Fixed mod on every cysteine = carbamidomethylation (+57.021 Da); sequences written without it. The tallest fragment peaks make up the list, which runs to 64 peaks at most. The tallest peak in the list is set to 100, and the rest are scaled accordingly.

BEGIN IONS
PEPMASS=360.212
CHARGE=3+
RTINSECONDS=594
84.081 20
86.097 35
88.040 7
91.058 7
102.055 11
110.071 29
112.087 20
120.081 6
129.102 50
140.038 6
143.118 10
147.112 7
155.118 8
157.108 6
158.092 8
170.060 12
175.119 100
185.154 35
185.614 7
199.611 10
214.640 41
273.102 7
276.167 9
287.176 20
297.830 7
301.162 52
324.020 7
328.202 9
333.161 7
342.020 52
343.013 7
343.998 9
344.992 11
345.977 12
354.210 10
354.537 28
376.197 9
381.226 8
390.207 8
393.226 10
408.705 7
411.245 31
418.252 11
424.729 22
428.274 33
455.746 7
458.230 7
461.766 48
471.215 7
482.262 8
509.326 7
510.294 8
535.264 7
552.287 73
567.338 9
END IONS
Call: RSGPPGVPRR
P(correct): 99%
Modified residues: none
Elemental formula: C45H79N19O12
Source protein: Transcription termination/antitermination protein NusA (nusA, Q0RDS2)
Protein's organism: Frankia alni
Neutral mass: 1077.614 Da
Order taken from the database: P5-G6, P8-R9
Fragment annotation:
mz,ion
175.119,y1
552.287,b6
301.162,b3
461.766,y9++
214.640,y3++
428.274,y3
411.245,y3-NH3
354.537,precursor-NH3+++
112.087,Imm-R-NH3
418.252,y8++
354.210,precursor-H2O+++
199.611,b4++
567.338,y5-NH3
381.226,y7-NH3++
158.092,y1-NH3
535.264,b6-NH3
157.108,y1-H2O

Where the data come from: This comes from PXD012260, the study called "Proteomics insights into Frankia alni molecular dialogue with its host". Sample organism: Frankia alni ACN14a. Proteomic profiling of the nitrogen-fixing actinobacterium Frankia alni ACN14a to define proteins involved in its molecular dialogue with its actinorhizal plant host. Recorded for this sample: strain: ACN14a. Proteins were cut into peptides with trypsin. The data come from Q Exactive.